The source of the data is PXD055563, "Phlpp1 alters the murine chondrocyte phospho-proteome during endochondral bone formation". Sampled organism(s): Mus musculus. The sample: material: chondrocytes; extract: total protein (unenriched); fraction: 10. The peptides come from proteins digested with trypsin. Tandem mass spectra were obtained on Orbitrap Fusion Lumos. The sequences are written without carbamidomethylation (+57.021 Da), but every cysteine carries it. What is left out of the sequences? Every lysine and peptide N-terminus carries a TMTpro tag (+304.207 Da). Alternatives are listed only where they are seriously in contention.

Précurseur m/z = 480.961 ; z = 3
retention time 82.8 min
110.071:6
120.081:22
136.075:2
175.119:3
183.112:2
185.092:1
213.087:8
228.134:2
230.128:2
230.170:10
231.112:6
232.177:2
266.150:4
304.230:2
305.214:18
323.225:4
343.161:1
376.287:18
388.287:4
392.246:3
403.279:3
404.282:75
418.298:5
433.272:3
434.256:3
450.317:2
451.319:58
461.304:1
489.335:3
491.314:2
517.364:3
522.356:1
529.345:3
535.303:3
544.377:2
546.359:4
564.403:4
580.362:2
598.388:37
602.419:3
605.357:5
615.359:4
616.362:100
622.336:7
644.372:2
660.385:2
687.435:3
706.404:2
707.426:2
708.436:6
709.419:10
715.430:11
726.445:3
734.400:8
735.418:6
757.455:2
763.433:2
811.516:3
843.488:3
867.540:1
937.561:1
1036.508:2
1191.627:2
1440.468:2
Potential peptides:
#1 VPDVQFK, probability 0.95
Mods: only the fixed ones
Calculated monoisotopic mass: 1439.8633 Da
Bond coverage: 5 of 6
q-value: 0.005
From protein: AHNAK nucleoprotein (Ahnak, E9Q616)
Taxon: Mus musculus
Measured neutral mass: 1439.861 Da
Fragment matches:
- 120.081: immonium F
- 185.092: internal PD-CO
- 213.087: internal PD
- 228.134: internal VQ
- 305.214: cleaved tag
- 343.161: internal DVQ
- 376.287: a1
- 404.282: b1
- 451.319: y1
- 598.388: y2
- 616.362: b3
- 687.435: a4
- 708.436: y3-H2O
- 709.419: y3-NH3
- 715.430: b4
- 726.445: y3
- 843.488: b5